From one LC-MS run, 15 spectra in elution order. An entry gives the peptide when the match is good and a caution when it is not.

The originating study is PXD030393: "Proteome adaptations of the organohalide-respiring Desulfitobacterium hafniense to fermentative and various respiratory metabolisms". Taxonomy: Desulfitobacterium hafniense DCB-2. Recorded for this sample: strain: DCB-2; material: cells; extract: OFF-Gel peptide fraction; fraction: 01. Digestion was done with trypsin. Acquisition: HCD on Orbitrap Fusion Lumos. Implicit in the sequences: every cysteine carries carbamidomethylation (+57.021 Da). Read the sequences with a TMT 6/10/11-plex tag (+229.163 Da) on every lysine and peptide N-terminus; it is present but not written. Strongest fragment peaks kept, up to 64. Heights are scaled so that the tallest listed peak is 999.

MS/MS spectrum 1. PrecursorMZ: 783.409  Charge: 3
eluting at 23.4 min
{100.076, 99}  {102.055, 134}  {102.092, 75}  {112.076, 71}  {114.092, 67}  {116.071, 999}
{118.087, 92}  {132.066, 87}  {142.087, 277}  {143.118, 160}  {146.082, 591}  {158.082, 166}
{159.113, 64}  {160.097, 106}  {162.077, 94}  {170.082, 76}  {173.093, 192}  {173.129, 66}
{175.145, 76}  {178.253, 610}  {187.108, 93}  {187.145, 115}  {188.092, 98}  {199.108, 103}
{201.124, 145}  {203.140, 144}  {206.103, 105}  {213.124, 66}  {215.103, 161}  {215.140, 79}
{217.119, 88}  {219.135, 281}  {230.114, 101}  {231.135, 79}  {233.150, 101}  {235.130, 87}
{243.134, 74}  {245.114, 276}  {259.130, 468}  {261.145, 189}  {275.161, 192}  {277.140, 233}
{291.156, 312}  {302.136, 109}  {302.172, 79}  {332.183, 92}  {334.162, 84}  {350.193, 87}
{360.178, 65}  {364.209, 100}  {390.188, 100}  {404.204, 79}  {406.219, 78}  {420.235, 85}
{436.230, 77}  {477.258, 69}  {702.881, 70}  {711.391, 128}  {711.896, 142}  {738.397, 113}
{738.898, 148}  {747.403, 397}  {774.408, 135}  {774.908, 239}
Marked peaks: no ion series assigned
Peptide: unassigned

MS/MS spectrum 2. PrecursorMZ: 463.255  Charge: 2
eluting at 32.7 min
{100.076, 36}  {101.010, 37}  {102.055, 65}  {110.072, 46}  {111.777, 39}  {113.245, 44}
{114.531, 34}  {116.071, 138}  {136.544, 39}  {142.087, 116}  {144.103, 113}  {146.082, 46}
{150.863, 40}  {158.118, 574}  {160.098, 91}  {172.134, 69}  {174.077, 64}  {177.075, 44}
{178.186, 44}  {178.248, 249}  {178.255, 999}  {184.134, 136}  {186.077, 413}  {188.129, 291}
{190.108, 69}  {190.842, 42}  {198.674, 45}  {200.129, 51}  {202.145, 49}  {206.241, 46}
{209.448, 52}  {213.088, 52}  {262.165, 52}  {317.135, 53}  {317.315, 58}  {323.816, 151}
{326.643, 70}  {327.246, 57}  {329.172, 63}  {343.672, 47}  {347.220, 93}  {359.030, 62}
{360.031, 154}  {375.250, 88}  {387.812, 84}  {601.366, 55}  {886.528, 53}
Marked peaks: no ion series assigned
Peptide: no peptide assigned

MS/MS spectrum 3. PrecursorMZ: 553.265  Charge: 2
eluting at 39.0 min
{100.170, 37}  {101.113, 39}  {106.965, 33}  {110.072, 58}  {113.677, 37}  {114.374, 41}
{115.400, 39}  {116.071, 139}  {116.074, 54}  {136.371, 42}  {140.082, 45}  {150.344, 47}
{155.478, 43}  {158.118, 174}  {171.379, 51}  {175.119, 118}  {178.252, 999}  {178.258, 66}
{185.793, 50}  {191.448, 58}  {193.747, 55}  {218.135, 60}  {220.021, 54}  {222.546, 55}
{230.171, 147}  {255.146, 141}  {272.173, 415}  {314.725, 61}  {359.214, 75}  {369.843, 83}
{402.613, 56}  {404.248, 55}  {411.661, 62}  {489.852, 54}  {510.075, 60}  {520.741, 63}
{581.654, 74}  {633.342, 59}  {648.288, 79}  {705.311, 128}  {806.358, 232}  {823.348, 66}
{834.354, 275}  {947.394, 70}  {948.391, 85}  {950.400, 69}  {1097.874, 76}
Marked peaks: 175.119 [y1], 272.173 [y2], 359.214 [b1], 648.288 [b3], 705.311 [b4], 834.354 [b5], 255.146 [y2-NH3], 806.358 [a5], 230.171 [cleaved tag]
Peptide: EECGEPR
Confidence: more likely than not, 80%
Competing matches: something unlisted (less likely, 20%)

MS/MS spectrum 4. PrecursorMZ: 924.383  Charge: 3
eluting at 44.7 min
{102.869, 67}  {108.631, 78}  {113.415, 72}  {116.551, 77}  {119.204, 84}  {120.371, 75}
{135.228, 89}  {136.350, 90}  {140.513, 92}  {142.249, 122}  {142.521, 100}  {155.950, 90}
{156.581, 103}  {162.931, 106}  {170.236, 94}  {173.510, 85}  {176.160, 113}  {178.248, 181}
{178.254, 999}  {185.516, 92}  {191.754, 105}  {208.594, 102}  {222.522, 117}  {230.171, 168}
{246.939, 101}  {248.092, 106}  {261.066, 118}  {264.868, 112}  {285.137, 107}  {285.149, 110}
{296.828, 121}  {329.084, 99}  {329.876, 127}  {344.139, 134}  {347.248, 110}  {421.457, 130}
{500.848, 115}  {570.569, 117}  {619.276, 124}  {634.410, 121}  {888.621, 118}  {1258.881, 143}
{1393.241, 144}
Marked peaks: no ion series assigned
Peptide: no confident match

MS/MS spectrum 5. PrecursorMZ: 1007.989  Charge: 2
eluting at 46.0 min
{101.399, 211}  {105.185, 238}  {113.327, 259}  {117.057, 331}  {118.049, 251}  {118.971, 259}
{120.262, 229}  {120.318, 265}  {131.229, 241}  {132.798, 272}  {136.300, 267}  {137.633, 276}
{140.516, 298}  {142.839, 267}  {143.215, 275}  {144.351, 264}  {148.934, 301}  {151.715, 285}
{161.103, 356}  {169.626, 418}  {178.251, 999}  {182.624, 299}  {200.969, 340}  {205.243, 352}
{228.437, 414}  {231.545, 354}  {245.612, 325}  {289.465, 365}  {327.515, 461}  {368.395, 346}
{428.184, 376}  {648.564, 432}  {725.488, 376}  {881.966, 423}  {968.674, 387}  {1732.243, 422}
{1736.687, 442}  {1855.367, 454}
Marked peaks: no ion series assigned
Peptide: not identified

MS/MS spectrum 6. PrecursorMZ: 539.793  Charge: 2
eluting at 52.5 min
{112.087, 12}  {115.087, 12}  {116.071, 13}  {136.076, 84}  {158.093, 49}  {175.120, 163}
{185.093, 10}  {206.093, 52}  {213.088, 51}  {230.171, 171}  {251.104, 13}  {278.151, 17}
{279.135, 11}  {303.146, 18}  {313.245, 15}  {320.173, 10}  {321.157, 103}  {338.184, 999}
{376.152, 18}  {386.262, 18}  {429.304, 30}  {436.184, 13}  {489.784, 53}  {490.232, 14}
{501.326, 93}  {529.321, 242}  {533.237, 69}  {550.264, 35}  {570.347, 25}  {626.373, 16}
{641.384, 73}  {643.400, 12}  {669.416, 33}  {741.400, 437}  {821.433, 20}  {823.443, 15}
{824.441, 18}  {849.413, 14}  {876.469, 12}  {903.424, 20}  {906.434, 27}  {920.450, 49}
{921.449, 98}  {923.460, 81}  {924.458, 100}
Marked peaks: 175.120 [y1], 338.184 [y2], 626.373 [b4], 741.400 [b5], 158.093 [y1-NH3], 320.173 [y2-H2O], 321.157 [y2-NH3], 436.184 [y3-NH3], 112.087 [immonium R-NH3], 136.076 [immonium Y], 230.171 [cleaved tag]
Peptide: LEPGDYR
Confidence: less likely, 15%
Competing matches: LEGPDYR (less likely, 15%); something unlisted (more likely than not, 70%)

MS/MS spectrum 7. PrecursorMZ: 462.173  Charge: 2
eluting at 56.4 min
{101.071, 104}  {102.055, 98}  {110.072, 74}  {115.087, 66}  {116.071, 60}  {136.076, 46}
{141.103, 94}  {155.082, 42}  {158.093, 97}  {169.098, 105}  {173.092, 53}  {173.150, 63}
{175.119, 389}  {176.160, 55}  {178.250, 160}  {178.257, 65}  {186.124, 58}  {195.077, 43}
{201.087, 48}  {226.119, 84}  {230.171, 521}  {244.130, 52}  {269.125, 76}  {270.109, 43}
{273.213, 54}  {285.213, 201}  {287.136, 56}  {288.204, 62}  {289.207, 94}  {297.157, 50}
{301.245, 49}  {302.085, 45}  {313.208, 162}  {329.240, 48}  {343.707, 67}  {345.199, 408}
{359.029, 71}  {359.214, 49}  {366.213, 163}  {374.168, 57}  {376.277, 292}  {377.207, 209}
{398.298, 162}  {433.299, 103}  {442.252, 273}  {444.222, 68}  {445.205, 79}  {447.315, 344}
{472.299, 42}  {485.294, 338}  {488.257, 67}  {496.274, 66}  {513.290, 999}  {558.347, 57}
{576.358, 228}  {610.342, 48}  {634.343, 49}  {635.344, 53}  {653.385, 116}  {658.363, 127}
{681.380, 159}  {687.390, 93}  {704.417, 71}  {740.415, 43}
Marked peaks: no ion series assigned
Peptide: no reliable match

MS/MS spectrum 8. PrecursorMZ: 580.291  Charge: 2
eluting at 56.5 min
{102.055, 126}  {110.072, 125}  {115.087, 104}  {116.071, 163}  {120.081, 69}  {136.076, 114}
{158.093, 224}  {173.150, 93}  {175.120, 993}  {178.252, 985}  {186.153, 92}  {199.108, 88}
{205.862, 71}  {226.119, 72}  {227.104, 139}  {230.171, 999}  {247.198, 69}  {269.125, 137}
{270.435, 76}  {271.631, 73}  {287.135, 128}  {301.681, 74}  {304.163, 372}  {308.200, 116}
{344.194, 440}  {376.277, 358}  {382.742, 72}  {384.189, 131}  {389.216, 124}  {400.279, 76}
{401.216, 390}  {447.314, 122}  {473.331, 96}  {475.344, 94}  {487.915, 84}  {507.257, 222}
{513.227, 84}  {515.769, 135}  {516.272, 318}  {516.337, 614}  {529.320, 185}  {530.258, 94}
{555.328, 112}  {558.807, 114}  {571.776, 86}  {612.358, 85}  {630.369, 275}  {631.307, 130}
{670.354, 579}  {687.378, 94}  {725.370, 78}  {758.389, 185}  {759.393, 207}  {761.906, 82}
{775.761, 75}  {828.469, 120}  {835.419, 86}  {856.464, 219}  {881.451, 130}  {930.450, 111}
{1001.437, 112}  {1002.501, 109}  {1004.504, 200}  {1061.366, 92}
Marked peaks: no ion series assigned
Peptide: unassigned

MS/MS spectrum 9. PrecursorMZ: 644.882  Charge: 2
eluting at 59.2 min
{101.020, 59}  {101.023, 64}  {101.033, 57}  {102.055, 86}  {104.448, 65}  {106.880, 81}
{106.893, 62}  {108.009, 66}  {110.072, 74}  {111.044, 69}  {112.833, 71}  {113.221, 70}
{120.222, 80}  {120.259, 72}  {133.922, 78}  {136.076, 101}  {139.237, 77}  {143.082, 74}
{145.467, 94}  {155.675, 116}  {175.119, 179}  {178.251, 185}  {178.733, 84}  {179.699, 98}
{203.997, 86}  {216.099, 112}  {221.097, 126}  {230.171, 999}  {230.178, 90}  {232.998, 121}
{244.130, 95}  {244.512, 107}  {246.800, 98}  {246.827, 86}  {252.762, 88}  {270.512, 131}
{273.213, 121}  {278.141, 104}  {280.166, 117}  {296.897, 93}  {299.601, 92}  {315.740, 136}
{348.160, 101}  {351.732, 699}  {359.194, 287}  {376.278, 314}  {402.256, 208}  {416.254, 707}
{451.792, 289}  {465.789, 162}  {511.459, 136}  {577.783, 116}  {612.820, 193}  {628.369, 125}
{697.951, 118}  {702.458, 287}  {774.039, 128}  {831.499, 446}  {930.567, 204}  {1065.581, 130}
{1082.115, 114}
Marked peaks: no ion series assigned
Peptide: no confident match

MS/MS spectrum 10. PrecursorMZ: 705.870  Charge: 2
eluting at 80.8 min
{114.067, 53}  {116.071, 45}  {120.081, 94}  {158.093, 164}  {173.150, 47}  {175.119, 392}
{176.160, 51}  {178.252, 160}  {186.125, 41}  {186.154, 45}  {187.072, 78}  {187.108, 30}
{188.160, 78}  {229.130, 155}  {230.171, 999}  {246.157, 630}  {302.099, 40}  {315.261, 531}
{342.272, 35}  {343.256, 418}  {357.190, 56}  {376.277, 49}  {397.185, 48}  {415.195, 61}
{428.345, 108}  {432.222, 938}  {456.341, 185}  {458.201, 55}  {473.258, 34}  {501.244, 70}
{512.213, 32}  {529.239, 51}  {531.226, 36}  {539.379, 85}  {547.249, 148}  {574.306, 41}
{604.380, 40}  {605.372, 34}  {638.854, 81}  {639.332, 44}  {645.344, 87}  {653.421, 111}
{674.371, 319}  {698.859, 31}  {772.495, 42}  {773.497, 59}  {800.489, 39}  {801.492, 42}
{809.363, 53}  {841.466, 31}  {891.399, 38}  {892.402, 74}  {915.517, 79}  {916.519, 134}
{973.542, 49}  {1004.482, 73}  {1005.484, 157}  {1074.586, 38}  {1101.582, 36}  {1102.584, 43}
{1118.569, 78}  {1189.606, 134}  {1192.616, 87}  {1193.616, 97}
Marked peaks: no ion series assigned
Peptide: none found

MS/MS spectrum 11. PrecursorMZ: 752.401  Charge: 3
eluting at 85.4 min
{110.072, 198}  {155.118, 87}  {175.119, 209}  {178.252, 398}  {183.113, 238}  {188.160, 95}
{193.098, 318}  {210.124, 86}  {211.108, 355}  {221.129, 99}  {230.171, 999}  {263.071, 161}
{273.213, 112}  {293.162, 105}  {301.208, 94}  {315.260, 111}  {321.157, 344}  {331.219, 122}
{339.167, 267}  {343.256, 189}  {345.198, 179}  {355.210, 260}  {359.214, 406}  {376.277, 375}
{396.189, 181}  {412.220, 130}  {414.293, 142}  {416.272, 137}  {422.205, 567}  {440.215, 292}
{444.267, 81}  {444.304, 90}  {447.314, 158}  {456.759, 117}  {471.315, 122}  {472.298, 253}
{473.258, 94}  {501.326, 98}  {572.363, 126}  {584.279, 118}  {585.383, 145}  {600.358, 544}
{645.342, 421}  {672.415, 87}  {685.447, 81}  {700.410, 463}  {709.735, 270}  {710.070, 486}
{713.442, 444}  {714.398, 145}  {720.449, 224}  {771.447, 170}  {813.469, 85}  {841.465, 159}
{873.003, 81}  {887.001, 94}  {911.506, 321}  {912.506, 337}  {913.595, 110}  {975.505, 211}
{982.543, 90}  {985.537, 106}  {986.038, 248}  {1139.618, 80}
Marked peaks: 175.119 [y1], 359.214 [b1], 472.298 [b2], 585.383 [b3], 700.410 [b4], 771.447 [b5], 975.505 [b7], 355.210 [y3-CH4SO], 911.506 [b7-CH4SO], 1139.618 [b9-CH4SO], 331.219 [a1], 444.304 [a2], 672.415 [a4], 230.171 [cleaved tag], 912.506 [b7-CH4SO M+1]
Peptide: EILDAM[+15.9949]GVEFKEPM[+15.9949]R
Confidence: more likely than not, 65%
Competing matches: something unlisted (less likely, 35%)

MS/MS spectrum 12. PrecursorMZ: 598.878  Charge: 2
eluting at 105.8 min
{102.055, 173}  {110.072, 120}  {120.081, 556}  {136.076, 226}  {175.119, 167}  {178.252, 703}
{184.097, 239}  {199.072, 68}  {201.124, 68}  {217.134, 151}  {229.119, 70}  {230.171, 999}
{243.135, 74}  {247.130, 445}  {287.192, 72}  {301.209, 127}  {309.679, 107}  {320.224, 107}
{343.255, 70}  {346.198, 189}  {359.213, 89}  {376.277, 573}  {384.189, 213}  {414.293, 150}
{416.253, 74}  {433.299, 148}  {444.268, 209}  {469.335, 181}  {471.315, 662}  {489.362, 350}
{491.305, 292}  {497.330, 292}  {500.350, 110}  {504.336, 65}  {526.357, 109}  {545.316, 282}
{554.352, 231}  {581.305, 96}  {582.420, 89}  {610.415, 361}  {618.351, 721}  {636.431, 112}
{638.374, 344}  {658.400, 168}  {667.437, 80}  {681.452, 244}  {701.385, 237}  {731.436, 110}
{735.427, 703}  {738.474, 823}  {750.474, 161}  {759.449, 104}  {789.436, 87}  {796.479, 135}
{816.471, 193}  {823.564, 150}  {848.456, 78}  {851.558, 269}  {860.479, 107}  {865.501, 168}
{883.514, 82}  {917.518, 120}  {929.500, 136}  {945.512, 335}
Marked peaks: no ion series assigned
Peptide: unknown

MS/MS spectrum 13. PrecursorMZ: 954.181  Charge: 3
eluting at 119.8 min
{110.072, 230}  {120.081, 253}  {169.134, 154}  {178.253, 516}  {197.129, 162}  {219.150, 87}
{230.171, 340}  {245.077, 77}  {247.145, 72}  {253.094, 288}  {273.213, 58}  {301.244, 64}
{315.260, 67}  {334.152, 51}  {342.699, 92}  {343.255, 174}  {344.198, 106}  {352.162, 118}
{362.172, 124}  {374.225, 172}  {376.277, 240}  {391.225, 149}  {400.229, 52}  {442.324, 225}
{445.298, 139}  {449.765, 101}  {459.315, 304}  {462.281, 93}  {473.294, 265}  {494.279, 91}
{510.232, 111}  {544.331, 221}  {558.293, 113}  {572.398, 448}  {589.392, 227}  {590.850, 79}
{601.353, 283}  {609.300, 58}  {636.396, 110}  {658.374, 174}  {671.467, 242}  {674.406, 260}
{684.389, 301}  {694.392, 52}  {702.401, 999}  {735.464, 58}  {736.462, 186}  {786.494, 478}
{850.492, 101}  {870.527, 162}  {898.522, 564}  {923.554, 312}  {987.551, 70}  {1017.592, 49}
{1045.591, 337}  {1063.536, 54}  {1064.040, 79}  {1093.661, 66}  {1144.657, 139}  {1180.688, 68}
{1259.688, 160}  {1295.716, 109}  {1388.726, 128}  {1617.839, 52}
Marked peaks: no ion series assigned
Peptide: no peptide assigned

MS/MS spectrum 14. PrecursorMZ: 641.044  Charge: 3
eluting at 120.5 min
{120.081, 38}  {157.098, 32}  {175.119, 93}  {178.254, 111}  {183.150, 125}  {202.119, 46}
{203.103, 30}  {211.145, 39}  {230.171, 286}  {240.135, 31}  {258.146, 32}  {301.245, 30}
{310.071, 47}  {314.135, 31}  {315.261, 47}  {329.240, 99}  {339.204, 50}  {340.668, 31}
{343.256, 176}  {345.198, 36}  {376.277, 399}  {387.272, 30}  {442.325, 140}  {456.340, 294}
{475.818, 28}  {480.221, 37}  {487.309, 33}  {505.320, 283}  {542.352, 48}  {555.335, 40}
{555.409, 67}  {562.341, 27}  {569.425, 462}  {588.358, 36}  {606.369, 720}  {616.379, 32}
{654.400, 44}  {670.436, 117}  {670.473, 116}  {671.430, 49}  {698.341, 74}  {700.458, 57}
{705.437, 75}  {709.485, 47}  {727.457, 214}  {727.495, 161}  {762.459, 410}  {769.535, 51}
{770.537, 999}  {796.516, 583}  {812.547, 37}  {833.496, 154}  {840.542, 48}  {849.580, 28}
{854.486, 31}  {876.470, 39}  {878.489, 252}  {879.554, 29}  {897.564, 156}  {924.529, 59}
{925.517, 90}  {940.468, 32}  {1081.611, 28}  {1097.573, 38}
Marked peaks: no ion series assigned
Peptide: unknown

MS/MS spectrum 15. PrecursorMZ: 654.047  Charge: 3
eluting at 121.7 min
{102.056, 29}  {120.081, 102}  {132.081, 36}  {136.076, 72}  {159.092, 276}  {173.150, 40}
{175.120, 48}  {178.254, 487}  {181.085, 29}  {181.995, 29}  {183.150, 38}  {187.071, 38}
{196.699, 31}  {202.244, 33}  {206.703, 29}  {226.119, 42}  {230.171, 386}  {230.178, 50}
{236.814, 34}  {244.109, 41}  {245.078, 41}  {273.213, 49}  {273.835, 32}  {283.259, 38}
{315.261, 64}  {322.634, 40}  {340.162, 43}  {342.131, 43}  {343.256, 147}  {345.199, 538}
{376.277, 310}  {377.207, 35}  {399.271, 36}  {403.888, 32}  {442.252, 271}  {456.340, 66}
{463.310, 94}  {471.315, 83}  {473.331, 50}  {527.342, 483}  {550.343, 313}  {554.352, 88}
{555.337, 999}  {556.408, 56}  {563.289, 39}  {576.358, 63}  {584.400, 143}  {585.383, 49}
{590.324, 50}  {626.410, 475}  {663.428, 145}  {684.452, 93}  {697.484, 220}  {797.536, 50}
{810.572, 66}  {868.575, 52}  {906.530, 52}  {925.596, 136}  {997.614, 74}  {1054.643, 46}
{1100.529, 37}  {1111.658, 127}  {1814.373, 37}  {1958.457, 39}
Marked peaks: 376.277 [y1], 576.358 [y3], 343.256 [b1], 456.340 [b2], 585.383 [b3], 684.452 [b4], 797.536 [b5], 868.575 [b6], 997.614 [b7], 315.261 [a1], 102.056 [immonium E], 230.171 [cleaved tag]
Peptide: ILEVIAEVCQAEK
Confidence: highly likely, 90%
Modifications: only the fixed ones
Share of listed intensity explained: 18%
Cleavages seen: 9 of 12